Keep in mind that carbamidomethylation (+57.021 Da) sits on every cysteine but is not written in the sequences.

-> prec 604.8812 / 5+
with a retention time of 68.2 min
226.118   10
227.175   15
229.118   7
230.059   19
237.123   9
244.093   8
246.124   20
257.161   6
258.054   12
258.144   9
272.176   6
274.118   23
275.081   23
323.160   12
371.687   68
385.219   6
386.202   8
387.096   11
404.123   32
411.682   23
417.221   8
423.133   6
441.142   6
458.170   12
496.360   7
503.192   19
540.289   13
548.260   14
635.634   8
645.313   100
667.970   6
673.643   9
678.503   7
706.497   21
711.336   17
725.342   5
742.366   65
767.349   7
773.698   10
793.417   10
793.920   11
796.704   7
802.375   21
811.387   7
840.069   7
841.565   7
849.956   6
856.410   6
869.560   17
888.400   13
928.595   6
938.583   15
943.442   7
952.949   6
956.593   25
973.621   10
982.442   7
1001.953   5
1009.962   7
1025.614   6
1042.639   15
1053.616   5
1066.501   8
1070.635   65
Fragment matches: {"y4": 540.29, "y12²⁺": 767.35, "y14²⁺": 888.40, "y16²⁺": 1009.96, "y16³⁺": 673.64, "y17²⁺": 1066.50, "y17³⁺": 711.34, "y19³⁺": 802.38, "y20³⁺": 840.07, "b2": 275.08, "b3": 404.12, "b4": 503.19, "y2-H2O": 257.16, "y2-NH3": 258.14, "y3-H2O": 385.22, "y3-NH3": 386.20, "b2-NH3": 258.05, "b3-NH3": 387.10}
What it could be:
1. CNEVISWLDKNQTAERDEYEHQQK [90%]
Molecular formula: C127H194N38O46S
Theoretical neutral mass: 3019.3730 Da
Matched intensity: 24%
Measured neutral mass: 3019.370 Da

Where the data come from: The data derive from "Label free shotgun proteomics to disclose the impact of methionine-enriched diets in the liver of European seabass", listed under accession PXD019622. The sample analysed here came from Dicentrarchus labrax. Conditions of this sample: material: liver; time: 85 days of feeding. Protein cleavage by trypsin. MS instrument: Q Exactive.